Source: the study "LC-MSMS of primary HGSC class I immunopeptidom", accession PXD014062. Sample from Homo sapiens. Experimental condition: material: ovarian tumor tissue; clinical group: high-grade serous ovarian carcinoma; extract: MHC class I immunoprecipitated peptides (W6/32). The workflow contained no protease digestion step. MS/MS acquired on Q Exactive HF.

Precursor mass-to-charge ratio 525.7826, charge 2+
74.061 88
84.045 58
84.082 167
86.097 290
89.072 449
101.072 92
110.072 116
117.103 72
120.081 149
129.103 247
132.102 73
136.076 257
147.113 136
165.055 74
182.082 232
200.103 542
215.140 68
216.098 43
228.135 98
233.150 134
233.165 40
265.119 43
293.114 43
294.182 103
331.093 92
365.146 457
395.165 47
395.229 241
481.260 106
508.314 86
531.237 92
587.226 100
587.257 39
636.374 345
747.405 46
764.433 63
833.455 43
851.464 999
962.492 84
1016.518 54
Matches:
1. AQSQGAITFK | 0.99
Formula: C46H75N13O15
Monoisotopic mass: 1049.5506 Da
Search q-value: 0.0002
Taxon: Homo sapiens
Precursor neutral mass: 1049.551 Da
Annotated peaks:
851.46 y8
200.10 b2
636.37 y6
86.10 immonium L/I
129.10 y1-H2O
395.23 y3
84.08 immonium K-NH3
120.08 immonium F
147.11 y1
481.26 y9-H2O++
294.18 y2
101.07 immonium Q
74.06 immonium T
508.31 y4
962.49 y9-NH3
215.14 int(IT)
764.43 y7
84.05 immonium Q-NH3
747.41 y7-NH3
833.46 y8-H2O
216.10 int(QS)